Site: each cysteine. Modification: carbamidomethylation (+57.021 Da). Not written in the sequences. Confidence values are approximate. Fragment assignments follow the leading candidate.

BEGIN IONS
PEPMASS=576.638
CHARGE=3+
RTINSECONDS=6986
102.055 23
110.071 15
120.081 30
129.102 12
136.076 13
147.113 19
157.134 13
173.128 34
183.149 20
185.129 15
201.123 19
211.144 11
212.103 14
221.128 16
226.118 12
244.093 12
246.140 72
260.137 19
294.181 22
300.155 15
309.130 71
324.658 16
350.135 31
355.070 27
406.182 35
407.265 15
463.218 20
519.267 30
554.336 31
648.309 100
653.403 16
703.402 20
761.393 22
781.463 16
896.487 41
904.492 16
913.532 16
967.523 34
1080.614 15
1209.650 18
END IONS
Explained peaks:
- y1, 147.11
- y2, 294.18
- y3, 407.27
- y4, 554.34
- y5, 653.40
- y6, 781.46
- y7, 896.49
- y8, 967.52
- y9, 1080.61
- y10, 1209.65
- b3, 309.13
- b4, 406.18
- b5, 519.27
- b5++, 260.14
- b6, 648.31
- b6++, 324.66
- b7, 761.39
- y1-H2O, 129.10
- int(LA-CO), 157.13
- int(PI-CO), 183.15
- int(LA), 185.13
- int(PI), 211.14
- int(NP), 212.10
- int(DQ), 244.09
- int(LAD), 300.16
- Imm-E, 102.06
- Imm-H, 110.07
- Imm-F, 120.08
ID: HGNPIELADQVFLFK, high
Formula: C81H122N20O22
Calculated monoisotopic mass: 1726.9043 Da
Share of listed intensity explained: 70%
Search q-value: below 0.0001
Observed mass: 1726.892 Da

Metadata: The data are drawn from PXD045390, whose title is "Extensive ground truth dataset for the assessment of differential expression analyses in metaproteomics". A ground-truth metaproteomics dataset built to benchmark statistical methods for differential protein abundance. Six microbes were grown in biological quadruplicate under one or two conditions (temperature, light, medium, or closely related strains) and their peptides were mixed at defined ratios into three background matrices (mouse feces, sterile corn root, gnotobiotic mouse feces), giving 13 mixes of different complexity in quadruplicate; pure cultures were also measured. The peptides come from proteins digested with trypsin. Fragmentation: HCD; instrument: Orbitrap Exploris 480.